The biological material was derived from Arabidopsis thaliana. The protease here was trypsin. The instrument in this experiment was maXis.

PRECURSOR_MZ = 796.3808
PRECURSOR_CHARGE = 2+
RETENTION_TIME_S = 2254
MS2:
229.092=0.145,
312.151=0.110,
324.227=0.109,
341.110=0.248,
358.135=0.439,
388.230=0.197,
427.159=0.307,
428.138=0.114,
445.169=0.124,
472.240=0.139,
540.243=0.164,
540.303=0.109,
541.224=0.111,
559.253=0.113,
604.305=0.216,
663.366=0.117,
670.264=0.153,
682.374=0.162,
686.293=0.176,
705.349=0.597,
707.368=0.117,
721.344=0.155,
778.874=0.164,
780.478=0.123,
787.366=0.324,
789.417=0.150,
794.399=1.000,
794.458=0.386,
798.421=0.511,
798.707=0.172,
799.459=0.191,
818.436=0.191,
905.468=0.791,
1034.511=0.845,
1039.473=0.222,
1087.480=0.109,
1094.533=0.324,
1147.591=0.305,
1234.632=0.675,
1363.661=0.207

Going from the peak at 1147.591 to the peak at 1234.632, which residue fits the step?
A residue mass of 87.032, that of serine (S), matches the observed gap of 87.041.

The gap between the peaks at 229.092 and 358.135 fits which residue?
Peak-to-peak difference 129.043; matches glutamate (E), residue mass 129.043.

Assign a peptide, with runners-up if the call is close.
NNESLESLTTDNVR - firm, 99%

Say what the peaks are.
229.09 → b(2)
341.11 → b(3)-NH3
358.14 → b(3)
388.23 → y(3)
427.16 → b(4)-H2O
428.14 → b(4)-NH3
445.17 → b(4)
540.24 → b(5)-H2O
541.22 → b(5)-NH3
604.31 → y(5)
670.26 → b(6)-NH3
705.35 → y(6)
818.44 → y(7)
905.47 → y(8)
1034.51 → y(9)
1147.59 → y(10)
1234.63 → y(11)
1363.66 → y(12)

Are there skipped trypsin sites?
Count: 0.